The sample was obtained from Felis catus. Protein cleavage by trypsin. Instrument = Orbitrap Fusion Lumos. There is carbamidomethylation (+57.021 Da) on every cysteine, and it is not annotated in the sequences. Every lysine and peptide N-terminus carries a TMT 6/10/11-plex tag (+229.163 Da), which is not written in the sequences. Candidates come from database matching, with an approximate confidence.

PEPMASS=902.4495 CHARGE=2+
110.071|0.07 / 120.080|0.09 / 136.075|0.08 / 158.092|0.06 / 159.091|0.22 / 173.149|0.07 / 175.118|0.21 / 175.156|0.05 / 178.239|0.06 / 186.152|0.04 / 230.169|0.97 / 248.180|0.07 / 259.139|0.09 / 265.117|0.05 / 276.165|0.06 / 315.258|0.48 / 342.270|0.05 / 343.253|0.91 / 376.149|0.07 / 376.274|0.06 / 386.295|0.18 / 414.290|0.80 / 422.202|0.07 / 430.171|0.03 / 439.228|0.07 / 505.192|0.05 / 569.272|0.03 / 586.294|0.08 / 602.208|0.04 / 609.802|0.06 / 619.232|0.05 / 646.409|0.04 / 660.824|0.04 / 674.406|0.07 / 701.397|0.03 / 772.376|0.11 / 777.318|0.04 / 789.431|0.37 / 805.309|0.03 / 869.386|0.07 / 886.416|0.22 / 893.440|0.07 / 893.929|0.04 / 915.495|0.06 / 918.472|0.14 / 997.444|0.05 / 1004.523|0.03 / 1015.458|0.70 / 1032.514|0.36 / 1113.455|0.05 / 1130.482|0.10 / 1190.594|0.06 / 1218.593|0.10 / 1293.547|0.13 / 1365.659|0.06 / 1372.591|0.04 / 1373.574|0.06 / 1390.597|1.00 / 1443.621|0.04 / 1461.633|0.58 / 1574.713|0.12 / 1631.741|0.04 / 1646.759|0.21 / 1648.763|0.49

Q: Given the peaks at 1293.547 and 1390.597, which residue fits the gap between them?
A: The peaks are 97.050 apart, matching proline (P) with residue mass 97.053.

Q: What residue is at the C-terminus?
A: Residue: arginine (R).

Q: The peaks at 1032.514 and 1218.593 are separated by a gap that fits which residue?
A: Spacing 186.079 -> tryptophan (W), residue mass 186.079.

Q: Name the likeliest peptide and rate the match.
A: LAPYDENWFYTR (prob. 99%)

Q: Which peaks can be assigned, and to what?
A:
immonium F: 120.080
immonium Y: 136.075
y1-NH3: 158.092
immonium W: 159.091
y1: 175.118
whole tag: 230.169
y2-NH3: 259.139
YT internal: 265.117
y2: 276.165
a1: 315.258
b1: 343.253
PYD internal: 376.149
a2: 386.295
b2: 414.290
y3-NH3: 422.202
ENW internal: 430.171
y3: 439.228
PYDE internal: 505.192
y4-NH3: 569.272
y4: 586.294
PYDEN internal: 619.232
a4: 646.409
b4: 674.406
y5: 772.376
b5: 789.431
PYDENW internal: 805.309
y6-NH3: 869.386
y6: 886.416
prec-H2O^2: 893.440
prec-NH3^2: 893.929
b6: 918.472
y7-H2O: 997.444
a7: 1004.523
y7: 1015.458
b7: 1032.514
y8-NH3: 1113.455
y8: 1130.482
a8: 1190.594
b8: 1218.593
y9: 1293.547
b9: 1365.659
y10-H2O: 1372.591
y10-NH3: 1373.574
y10: 1390.597
y11-H2O: 1443.621
y11: 1461.633